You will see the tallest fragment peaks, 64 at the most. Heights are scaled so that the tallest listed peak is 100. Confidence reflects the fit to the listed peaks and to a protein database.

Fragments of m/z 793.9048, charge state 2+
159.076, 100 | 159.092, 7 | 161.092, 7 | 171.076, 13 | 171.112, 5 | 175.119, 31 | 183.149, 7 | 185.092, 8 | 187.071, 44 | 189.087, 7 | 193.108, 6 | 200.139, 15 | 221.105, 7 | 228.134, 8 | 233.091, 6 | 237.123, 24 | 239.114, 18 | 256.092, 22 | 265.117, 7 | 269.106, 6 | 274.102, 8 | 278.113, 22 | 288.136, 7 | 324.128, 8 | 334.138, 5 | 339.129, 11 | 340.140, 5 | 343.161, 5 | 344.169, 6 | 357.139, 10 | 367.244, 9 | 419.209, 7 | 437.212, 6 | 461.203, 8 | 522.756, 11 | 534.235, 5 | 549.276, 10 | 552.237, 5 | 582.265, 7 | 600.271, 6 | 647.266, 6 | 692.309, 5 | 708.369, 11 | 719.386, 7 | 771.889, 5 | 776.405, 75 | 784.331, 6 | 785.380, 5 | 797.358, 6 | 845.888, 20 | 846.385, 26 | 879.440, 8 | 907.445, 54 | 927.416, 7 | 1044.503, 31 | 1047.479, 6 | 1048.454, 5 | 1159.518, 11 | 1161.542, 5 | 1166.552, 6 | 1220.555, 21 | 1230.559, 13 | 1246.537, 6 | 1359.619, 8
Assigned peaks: y1 +R = 175.119 | y7 = 879.440 | y10 +PED = 1220.555 | b3 +PLR = 367.244 | b6 +PED = 708.369 | b10 = 1166.552 | a2 = 183.149 | precursor-NH3^2+ = 785.380
Sequences that fit:
1. PLRPEDMTPEFVR	50%
Measured neutral mass: 1585.795 Da

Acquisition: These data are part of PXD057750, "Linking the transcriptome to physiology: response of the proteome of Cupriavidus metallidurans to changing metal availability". The analysed material came from Cupriavidus metallidurans CH34. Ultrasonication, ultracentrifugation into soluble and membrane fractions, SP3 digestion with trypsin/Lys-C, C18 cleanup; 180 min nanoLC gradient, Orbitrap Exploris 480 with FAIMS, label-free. Experimental condition: medium: Tris-buffered mineral salt medium with sodium gluconate. enzyme=trypsin. The peptide ions were fragmented by HCD; the mass spectrometer was Orbitrap Exploris 480.